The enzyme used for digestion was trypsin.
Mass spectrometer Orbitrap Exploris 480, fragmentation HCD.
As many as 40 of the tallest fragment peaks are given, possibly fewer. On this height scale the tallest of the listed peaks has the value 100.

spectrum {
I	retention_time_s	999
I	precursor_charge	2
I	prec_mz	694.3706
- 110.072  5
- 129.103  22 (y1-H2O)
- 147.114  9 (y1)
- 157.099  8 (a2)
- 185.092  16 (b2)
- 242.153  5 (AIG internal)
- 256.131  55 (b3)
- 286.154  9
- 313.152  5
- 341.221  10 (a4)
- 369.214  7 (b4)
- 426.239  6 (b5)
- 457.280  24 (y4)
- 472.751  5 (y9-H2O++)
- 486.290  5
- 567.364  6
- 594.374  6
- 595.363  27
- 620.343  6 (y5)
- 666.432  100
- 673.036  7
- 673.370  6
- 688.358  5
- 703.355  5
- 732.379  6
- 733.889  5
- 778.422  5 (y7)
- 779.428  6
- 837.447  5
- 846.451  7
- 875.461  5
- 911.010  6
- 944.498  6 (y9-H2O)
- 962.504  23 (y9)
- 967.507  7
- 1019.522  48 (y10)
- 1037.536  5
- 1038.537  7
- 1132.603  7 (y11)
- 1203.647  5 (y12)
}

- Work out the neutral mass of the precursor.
  1386.727 Da, from (m/z − 1.00728) × 2.

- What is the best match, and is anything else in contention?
  SPAIGPSGTYPNVK
Estimated probability: 0.99
Other contenders: none close

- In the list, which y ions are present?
  y1, y4, y5, y7, y9, y10, y11 and y12.

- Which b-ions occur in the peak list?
  b2, b3, b4 and b5.

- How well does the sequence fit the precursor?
  Computed m/z 694.3644, giving +8.9 ppm error.